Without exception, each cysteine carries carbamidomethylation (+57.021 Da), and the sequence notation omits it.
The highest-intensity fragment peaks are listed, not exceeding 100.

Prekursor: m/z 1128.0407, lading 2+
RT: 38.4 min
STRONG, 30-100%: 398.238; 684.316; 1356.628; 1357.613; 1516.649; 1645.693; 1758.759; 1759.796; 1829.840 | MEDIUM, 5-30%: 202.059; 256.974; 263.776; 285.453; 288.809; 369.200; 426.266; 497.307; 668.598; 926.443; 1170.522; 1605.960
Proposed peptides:
- VIAAAALECSVEDLEWEHGR, 0.90
Modified residues: only the fixed ones | Precursor error: -0.9 ppm | Bond coverage: 9 of 19 | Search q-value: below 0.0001 | Protein's organism: Ferrimicrobium acidiphilum | Observed mass: 2254.067 Da
Fragment ions: 369.20 y3, 684.32 y5, 926.44 y7, 1170.52 y9, 1356.63 y11, 1516.65 y12, 1645.69 y13, 1758.76 y14, 1829.84 y15, 426.27 b5, 497.31 b6

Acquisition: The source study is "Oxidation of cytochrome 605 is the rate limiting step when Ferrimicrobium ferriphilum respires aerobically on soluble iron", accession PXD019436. The sample was obtained from Ferrimicrobium acidiphilum DSM 19497. Conditions of this sample: strain: DSM 19497; material: cells. Digestion: trypsin. The fragmentation method was HCD, and the measurements were made on Orbitrap Fusion.